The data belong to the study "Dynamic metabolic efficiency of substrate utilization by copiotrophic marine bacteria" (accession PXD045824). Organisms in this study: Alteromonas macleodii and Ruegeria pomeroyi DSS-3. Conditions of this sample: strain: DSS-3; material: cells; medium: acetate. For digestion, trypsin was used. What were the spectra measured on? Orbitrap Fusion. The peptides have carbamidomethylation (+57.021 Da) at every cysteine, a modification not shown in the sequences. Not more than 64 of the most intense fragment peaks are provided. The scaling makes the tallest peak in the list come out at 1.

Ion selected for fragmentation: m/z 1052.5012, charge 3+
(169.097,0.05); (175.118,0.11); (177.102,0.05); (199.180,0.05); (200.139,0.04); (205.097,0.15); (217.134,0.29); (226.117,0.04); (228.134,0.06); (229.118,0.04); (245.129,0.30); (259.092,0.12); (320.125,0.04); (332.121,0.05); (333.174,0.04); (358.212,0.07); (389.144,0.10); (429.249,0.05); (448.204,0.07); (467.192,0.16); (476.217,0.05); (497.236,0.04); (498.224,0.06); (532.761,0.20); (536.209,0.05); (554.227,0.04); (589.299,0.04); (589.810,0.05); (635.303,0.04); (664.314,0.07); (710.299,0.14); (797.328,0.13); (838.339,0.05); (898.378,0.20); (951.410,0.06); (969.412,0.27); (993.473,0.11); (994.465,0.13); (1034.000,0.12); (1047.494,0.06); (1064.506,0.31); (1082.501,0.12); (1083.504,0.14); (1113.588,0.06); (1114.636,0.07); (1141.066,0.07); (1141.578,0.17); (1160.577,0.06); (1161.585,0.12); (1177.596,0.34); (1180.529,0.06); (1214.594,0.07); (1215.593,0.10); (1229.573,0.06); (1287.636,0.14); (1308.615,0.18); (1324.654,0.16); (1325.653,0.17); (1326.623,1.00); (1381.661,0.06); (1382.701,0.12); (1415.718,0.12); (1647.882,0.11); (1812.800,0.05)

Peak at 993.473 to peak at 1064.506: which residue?
Delta = 71.033; match: alanine (A) (residue mass 71.037).

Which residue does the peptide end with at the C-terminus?
Lysine (K)

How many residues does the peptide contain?
Peptide length = 29 residues.

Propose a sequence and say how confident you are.
LLSGHQNENALFGFDSVPFLATSFDDADK
Conf.: 0.99

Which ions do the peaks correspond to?
177.102 [int. FG-CO], 199.180 [a2+], 205.097 [int. FG], 217.134 [int. PF-CO], 245.129 [int. PF], 320.125 [int. GFD], 333.174 [y3+], 358.212 [int. PFL], 429.249 [int. PFLA], 448.204 [y4+], 467.192 [int. FGFD], 497.236 [b9++], 532.761 [b10++], 589.299 [b11++], 710.299 [y6+], 797.328 [y7+], 898.378 [y8+], 951.410 [y9-H2O+], 969.412 [y9+], 993.473 [b9+], 1047.494 [b10-NH3+], 1064.506 [b10+], 1082.501 [y10+], 1083.504 [y10+ 13C], 1160.577 [b11-NH3+], 1177.596 [b11+], 1214.594 [b23-H2O++], 1229.573 [y11+], 1308.615 [y12-H2O+], 1324.654 [b12+], 1325.653 [b12+ 13C], 1326.623 [y12+], 1381.661 [b13+]

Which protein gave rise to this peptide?
Bacterial extracellular solute-binding protein, family 7 (SPO3665, Q5LM98, Ruegeria pomeroyi), residues 88 to 116.